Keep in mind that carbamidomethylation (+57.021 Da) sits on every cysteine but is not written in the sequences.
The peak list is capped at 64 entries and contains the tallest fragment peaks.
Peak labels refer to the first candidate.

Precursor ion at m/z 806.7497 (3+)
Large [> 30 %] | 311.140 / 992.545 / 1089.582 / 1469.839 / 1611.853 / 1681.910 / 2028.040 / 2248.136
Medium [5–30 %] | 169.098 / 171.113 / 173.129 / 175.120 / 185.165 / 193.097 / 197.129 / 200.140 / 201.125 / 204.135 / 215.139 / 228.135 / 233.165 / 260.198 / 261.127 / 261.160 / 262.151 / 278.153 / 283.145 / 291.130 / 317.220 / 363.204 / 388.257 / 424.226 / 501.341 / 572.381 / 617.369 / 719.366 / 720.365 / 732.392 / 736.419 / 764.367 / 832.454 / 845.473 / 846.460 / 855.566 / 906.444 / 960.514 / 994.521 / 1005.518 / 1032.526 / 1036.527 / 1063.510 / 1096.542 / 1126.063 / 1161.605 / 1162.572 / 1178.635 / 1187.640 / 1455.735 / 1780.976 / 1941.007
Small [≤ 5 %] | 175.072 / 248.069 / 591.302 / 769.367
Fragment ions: [(204.14, "y(2)"), (317.22, "y(3)"), (388.26, "y(4)"), (501.34, "y(5)"), (572.38, "y(6)"), (855.57, "y(9)"), (1469.84, "y(14)"), (1681.91, "y(16)"), (1780.98, "y(17)"), (1941.01, "y(18)"), (2028.04, "y(19)"), (2248.14, "y(21)"), (171.11, "b(2)"), (228.14, "b(3)"), (832.45, "y(16)-H2O++"), (1005.52, "y(19)-H2O++"), (200.14, "a(3)"), (197.13, "int(VP)"), (248.07, "int(SC)")]
Proposed sequence: AVGYSCVPDVRDEDGLLALALGK
Posterior probability: 99%
Lower-ranked matches: none
PTMs: only the fixed ones | Formula: C105H172N28O35S | Calculated mass: 2417.2261 Da | Mass error: +0.5 ppm | Intensity explained: 46% | Species: Danio rerio | Neutral mass: 2417.227 Da

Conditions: Organism: Danio rerio. Sample conditions: material: regenerating mandible tissue. Peptides were produced with trypsin as the protease. Data acquired on Q Exactive HF. The software merged each recognised isotope cluster into one peak at charge 1.